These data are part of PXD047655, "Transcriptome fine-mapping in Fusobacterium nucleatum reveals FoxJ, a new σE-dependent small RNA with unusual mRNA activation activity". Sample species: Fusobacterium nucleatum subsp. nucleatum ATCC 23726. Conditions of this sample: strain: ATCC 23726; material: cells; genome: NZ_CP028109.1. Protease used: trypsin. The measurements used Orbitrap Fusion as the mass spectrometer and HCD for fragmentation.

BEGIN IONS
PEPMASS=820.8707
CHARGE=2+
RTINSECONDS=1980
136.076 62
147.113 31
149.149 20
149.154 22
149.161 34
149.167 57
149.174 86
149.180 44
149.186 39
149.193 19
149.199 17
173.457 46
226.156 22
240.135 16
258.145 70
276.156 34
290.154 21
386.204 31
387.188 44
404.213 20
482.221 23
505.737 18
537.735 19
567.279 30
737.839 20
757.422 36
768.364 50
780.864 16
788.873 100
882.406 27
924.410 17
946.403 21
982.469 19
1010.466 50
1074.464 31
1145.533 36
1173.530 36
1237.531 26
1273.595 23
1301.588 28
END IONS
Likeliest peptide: (+57.02)-M(+15.99)LNREDNQYQEK
Conf.: 0.65
Other candidates: -
Peak annotations:
m/z 788.873: precursor-CH4SO(2+)
m/z 258.145: y(2)-H2O
m/z 136.076: imm. Y
m/z 1010.466: b(8)-CH4SO
m/z 768.364: b(6)-CH4SO
m/z 387.188: y(3)-NH3
m/z 1173.530: b(9)-CH4SO
m/z 276.156: y(2)
m/z 386.204: y(3)-H2O
m/z 147.113: y(1)
m/z 1074.464: b(8)
m/z 567.279: y(4)
m/z 1301.588: b(10)-CH4SO
m/z 882.406: b(7)-CH4SO
m/z 1237.531: b(9)
m/z 946.403: b(7)
m/z 290.154: a(2)
m/z 404.213: y(3)
m/z 537.735: b(8)(2+)
m/z 924.410: y(7)